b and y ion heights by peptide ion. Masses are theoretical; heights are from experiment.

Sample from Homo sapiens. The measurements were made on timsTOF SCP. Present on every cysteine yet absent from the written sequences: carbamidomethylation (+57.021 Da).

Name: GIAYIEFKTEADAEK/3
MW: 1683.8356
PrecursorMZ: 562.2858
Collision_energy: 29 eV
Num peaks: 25
242.15 8 b3
276.16 5 y2
347.19 19 y3
382.18 4 y7^2
405.21 3 b4
446.22 10 y8^2
461.76 1 b8^2
462.22 11 y4
518.30 5 b5
519.76 23 y9^2
533.26 16 y5
584.28 25 y10^2
640.82 52 y11^2
647.34 3 b6
662.30 7 y6
722.35 34 y12^2
757.87 100 y13^2
763.35 27 y7
769.87 4 b14^2
794.41 4 b7
814.41 1 y14^2
891.44 14 y8
1038.51 12 y9
1167.55 9 y10
1280.64 3 y11

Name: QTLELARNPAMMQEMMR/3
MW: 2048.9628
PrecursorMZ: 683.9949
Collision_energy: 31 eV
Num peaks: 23
230.11 47 b2
306.16 52 y2
343.20 42 b3
413.17 77 y6^2
437.20 37 y3
472.24 43 b4
547.80 34 b10^2
562.74 100 y9^2
566.24 54 y4
585.32 48 b5
613.32 38 b11^2
678.84 63 b12^2
694.30 50 y5
697.81 32 y11^2
733.33 48 y12^2
789.87 45 y13^2
825.34 44 y6
854.39 81 y14^2
910.94 58 y15^2
926.51 27 b8
956.38 12 y7
961.46 43 y16^2
1027.42 6 y8

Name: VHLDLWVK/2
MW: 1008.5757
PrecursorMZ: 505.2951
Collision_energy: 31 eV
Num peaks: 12
237.13 32 b2
246.18 30 y2
350.22 29 b3
432.26 17 y3
465.25 56 b4
545.34 39 y4
578.33 59 b5
660.37 34 y5
764.41 28 b6
773.46 100 y6
863.48 13 b7
910.51 24 y7

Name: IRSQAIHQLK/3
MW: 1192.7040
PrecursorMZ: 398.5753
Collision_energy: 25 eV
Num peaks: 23
243.15 18 b4^2
260.20 19 y2
263.16 17 y4^2
270.19 17 b2
278.66 2 b5^2
319.70 26 y5^2
355.22 19 y6^2
357.22 18 b3
388.26 32 y3
403.74 32 b7^2
462.77 25 y8^2
467.76 50 b8^2
485.28 40 b4
524.31 24 b9^2
525.31 100 y4
540.82 21 y9^2
556.32 86 b5
638.40 27 y5
669.40 56 b6
709.44 17 y6
806.46 24 b7
924.53 11 y8
934.52 17 b8

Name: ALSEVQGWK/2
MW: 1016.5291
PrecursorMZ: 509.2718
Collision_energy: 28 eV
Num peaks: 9
272.16 26 b3
333.19 100 y2
390.21 90 y3
401.20 94 b4
518.27 97 y4
617.34 32 y5
746.38 68 y6
833.42 78 y7
946.50 45 y8

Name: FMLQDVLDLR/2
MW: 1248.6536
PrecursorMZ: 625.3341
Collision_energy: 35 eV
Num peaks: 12
279.12 48 b2
288.20 81 y2
392.20 32 b3
403.23 82 y3
516.31 46 y4
520.26 49 b4
615.38 46 y5
635.29 63 b5
730.41 71 y6
858.47 100 y7
971.55 38 y8
1102.59 33 y9

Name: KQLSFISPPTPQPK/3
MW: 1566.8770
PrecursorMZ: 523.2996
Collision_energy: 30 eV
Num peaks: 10
334.19 84 y6^2
372.22 44 y3
382.72 40 y7^2
457.28 72 b4
469.28 51 y4
604.35 76 b5
667.38 43 y6
717.43 100 b6
764.43 60 y7
804.46 34 b7

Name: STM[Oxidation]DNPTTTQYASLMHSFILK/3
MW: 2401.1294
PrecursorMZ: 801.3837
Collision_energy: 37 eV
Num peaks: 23
336.12 32 b3
372.72 57 y6^2
373.28 60 y3
451.15 88 b4
520.35 58 y4
538.30 42 y9^2
565.19 49 b5
573.82 56 y10^2
607.38 32 y5
719.38 33 y12^2
744.44 38 y6
769.91 64 y13^2
820.43 48 y14^2
870.95 66 y15^2
875.48 53 y7
919.48 73 y16^2
976.50 40 y17^2
988.56 25 y8
1034.01 100 y18^2
1071.98 33 b19^2
1075.60 29 y9
1107.53 67 y19^2
1146.63 36 y10

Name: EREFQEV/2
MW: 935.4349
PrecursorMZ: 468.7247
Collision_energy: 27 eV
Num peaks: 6
286.15 53 b2
415.19 28 b3
562.26 100 b4
690.32 65 b5
807.40 41 y6
819.36 100 b6

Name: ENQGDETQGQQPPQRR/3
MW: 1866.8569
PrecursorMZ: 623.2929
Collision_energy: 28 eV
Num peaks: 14
244.09 15 b2
327.20 26 y5^2
372.15 17 b3
391.23 58 y6^2
455.25 17 y7^2
483.77 44 y8^2
547.79 30 y9^2
598.32 47 y10^2
653.38 16 y5
662.84 55 y11^2
720.35 61 y12^2
748.86 62 y13^2
812.89 100 y14^2
869.91 9 y15^2

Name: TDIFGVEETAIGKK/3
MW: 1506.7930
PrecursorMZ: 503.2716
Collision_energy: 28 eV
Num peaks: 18
275.21 42 y2
330.17 41 b3
332.23 34 y3
438.25 47 y8^2
445.31 41 y4
487.78 62 y9^2
516.29 34 y10^2
516.35 37 y5
534.26 36 b5
589.82 59 y11^2
617.40 34 y6
646.37 100 y12^2
746.44 36 y7
762.37 45 b7
875.48 35 y8
891.41 77 b8
974.55 40 y9
1031.57 48 y10

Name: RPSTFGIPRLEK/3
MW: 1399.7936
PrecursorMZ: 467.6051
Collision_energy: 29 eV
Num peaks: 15
276.16 37 y2
321.70 51 y5^2
323.67 78 b6^2
341.19 38 b3
442.24 43 b4
506.79 28 b9^2
545.34 18 y4
589.31 47 b5
627.85 36 b11^2
642.39 100 y5
646.33 83 b6
755.48 26 y6
759.41 28 b7
812.50 29 y7
959.57 24 y8